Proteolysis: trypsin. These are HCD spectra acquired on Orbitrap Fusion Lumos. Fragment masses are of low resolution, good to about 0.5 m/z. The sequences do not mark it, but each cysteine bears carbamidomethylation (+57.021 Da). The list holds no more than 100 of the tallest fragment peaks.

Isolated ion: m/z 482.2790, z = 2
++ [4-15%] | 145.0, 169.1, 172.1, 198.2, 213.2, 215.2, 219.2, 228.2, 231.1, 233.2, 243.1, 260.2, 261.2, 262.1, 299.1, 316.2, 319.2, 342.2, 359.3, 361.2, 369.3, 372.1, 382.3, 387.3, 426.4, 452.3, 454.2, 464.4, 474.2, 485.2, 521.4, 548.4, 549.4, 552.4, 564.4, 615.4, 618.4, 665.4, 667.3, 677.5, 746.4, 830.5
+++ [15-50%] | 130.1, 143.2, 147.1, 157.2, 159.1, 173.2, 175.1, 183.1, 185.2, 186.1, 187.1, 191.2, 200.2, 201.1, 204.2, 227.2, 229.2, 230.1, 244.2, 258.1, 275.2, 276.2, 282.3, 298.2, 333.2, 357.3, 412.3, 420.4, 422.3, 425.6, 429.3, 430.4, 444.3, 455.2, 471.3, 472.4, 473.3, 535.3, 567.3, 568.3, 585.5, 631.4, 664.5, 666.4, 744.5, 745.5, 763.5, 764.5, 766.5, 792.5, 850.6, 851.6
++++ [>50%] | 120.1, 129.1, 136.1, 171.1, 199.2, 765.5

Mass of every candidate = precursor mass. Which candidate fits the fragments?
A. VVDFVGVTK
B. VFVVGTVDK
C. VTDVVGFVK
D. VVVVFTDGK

Answer: D

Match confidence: firm
Peak assignments: imm(F) 120.1, y1-H2O 129.1, y1 147.1, a2 171.1, b2 199.2, y2 204.2, b3 298.2, y3 319.2, y5 567.3, y5 iso1 568.3, y6 666.4, y6 iso1 667.3, y7 765.5, y7 iso1 766.5